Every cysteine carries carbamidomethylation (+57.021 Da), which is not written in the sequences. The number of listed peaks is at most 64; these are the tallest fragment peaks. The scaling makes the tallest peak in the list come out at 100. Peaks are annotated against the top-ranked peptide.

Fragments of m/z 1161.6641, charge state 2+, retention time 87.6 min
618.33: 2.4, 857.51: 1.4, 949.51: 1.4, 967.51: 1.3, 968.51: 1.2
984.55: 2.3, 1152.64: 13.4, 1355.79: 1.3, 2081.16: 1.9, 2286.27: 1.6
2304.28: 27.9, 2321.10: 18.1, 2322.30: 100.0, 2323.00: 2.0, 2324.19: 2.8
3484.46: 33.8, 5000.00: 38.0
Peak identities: 618.33 b12-H2O++, 949.51 b9-H2O+, 967.51 b9+, 984.55 y18++, 1152.64 precursor-H2O++, 1355.79 y12+, 2081.16 y19+, 2322.30 precursor+
Possible identities:
* QLIHSSTSIATNLIVVDEILR [60%]
* another sequence or form [40%]
Measured neutral mass: 2321.314 Da

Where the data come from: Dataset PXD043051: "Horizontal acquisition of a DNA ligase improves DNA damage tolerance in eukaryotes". Sample: Adineta vaga. Sample conditions: material: whole animal soluble protein extract. For digestion, trypsin was used. MS used: timsTOF Pro.